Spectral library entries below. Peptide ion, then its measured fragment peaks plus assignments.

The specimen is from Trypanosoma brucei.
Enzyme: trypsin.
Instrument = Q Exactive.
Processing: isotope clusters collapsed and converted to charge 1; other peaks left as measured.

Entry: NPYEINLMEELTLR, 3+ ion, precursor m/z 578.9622
102.056 132 Imm-E
104.054 458 Imm-M
120.081 320
129.103 50
130.087 18
136.076 351 Imm-Y
147.113 41
158.093 49 y1-NH3
159.092 56
167.056 36
169.134 19
175.119 232 y1
185.129 19
187.144 22 LT-CO internal
197.128 42 LT-H2O internal
212.103 39 b2
215.139 57 LT internal
217.137 31
228.134 22 IN internal
233.096 21 ME-CO internal
233.129 27
241.083 40 EE-H2O internal
259.093 53 EE internal
261.090 39 ME internal
271.177 33 y2-NH3
288.202 94 y2
293.113 27 YE internal
299.063 16
318.180 18
357.154 33 b3-H2O
358.141 21 b3-NH3
372.227 26 y3-NH3
375.167 80 b3
389.251 290 y3
390.169 78 PYE internal
406.203 24
437.205 17
473.232 20
475.004 23
487.186 69 b4-NH3
502.336 312 y4
503.254 35
504.208 185 b4
520.235 19
588.340 17
600.267 56 b5-NH3
613.366 45 y5-H2O
617.295 197 b5
631.379 453 y5
635.349 31
703.353 77
714.310 82 b6-NH3
730.375 16 PYEINL internal
731.337 354 b6
739.327 17
742.412 128 y6-H2O
760.420 999 y6
816.432 19
826.408 19 b7-H2O
827.388 79 b7-NH3
828.403 26
844.419 258 b7
850.427 59
891.460 258 y7
ID confidence: high